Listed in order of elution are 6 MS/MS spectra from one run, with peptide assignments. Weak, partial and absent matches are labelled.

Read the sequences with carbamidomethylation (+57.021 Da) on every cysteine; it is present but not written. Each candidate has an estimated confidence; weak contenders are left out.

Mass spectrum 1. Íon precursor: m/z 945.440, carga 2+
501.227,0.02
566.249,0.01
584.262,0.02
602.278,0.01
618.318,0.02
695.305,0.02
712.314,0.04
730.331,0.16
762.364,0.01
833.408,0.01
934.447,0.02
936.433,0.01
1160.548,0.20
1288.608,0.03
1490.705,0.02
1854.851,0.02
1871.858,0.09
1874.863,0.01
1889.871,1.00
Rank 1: VNDATTQPETSQGESGIR (90%)
Backbone bonds with an ion: 7 of 17
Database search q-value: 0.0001
Observed mass: 1888.865 Da
Peak assignments:
618.32	y6
833.41	y8
934.45	y9
1160.55	y11
1288.61	y12
1490.71	y14
501.23	b5
602.28	b6
730.33	b7
584.26	b6-H2O
712.31	b7-H2O
936.43	precursor-H2O++
1889.87	precursor

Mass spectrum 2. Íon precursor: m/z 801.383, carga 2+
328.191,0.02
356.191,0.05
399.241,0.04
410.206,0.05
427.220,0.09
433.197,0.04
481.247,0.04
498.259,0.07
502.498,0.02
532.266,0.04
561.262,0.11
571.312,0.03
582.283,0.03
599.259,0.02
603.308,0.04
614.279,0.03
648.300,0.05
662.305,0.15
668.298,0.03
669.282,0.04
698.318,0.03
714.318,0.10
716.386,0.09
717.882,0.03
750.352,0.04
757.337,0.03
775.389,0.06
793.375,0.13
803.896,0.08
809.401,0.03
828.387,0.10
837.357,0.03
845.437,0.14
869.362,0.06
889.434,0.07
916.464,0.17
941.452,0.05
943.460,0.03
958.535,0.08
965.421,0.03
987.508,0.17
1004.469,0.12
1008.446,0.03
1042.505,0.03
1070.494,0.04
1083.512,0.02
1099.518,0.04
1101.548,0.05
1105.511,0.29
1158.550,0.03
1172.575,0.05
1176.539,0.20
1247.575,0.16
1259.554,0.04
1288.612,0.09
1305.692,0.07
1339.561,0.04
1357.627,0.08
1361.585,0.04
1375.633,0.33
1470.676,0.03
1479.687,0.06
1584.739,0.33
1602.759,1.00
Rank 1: SNLDANAAELAN[+0.9840]AQAK (85%); or SNLDANAAELANAQ[+0.9840]AK (10%)
Backbone bonds with an ion: 8 of 15
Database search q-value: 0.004
Observed mass: 1600.751 Da
Peak assignments, assuming the first:
532.27	y5
603.31	y6
716.39	y7
845.44	y8
916.46	y9
987.51	y10
1101.55	y11
1172.58	y12
757.34	b8
1070.49	b11
828.39	y8-NH3
1083.51	y11-H2O
668.30	b7-H2O
669.28	b7-NH3
869.36	b9-NH3
1042.51	a11

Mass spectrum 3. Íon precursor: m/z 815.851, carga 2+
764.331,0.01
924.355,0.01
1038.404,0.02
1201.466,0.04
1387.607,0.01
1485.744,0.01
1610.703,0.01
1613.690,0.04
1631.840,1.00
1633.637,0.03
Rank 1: SGTALYNEDGDGEFR (60%)
Observed mass: 1629.687 Da
Peak assignments:
924.36	y8
1038.40	y9
1201.47	y10

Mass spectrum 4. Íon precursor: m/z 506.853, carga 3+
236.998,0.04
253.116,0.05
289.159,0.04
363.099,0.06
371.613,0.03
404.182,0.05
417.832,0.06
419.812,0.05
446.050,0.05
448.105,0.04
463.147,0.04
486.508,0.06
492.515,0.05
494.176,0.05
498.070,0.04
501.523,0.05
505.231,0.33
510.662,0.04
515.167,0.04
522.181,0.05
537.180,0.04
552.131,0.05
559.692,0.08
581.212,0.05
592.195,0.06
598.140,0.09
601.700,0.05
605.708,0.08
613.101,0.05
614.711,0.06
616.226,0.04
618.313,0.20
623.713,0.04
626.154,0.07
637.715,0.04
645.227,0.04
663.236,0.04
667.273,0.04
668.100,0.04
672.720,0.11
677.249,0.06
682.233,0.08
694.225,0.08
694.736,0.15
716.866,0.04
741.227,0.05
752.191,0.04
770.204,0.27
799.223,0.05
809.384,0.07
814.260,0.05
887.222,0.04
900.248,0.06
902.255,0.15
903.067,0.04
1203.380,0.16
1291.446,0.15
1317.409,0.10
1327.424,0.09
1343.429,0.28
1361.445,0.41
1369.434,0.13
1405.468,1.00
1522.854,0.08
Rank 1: IDETEEMLTDNR with an iron(III) ion in place of three protons (+52.911 Da) (unlocalised) (90%)
Observed mass: 1517.537 Da
Peak assignments:
289.16	y2
404.18	y3
505.23	y4
253.12	y4++
618.31	y5
581.21	y9++
1405.47	y11
770.20	b6
694.23	y11-H2O++
694.74	y11-NH3++
752.19	b6-H2O
1327.42	b11-NH3

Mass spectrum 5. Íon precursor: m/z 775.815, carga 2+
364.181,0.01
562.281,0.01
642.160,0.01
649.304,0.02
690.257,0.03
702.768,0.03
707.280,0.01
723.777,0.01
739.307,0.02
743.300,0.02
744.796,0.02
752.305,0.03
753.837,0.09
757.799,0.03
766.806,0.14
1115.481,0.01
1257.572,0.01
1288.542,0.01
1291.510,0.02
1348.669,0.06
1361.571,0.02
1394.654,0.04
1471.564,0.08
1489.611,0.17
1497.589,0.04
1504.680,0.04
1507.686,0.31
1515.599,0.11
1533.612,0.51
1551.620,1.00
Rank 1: ESTGDVLFSTEGQK + an iron(III) ion in place of three protons (+52.911 Da) (site open) (40%)
Observed mass: 1549.615 Da
Peak assignments:
562.28	y5
649.30	y6
642.16	b6
766.81	precursor-H2O++

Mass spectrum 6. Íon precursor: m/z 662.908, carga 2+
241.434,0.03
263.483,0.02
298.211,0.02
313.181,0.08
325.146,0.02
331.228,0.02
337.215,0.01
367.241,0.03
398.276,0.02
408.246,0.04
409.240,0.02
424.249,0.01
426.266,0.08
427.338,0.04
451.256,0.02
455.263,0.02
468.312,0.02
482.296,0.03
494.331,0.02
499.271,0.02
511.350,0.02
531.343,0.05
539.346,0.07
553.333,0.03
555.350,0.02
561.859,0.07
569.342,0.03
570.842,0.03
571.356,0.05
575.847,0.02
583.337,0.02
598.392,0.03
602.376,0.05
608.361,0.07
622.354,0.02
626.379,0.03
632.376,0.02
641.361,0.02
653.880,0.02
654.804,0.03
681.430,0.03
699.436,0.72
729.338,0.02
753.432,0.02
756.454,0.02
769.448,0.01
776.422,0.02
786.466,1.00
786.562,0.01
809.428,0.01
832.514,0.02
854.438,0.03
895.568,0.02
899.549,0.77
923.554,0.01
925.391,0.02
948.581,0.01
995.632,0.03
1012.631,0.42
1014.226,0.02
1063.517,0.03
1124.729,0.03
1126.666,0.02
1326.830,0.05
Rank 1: ALQLLSPASILAK (99%)
Backbone bonds with an ion: 8 of 12
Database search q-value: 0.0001
Observed mass: 1323.801 Da
Peak assignments:
331.23	y3
531.34	y5
602.38	y6
699.44	y7
786.47	y8
899.55	y9
1012.63	y10
570.84	y11++
313.18	b3
426.27	b4
539.35	b5
626.38	b6
681.43	y7-H2O
769.45	y8-NH3
995.63	y10-NH3
409.24	b4-NH3
608.36	b6-H2O
511.35	a5
298.21	internal ILA
468.31	internal LQLL

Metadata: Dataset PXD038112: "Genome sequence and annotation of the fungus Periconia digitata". Sample species: Periconia digitata. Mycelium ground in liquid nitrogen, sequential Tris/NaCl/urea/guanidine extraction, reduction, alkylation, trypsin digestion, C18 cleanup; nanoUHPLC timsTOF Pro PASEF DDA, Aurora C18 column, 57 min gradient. Sample details: strain: Y3 (CNCM I-4278); material: mycelium. Proteolysis was carried out with trypsin. Acquisition was done on timsTOF Pro.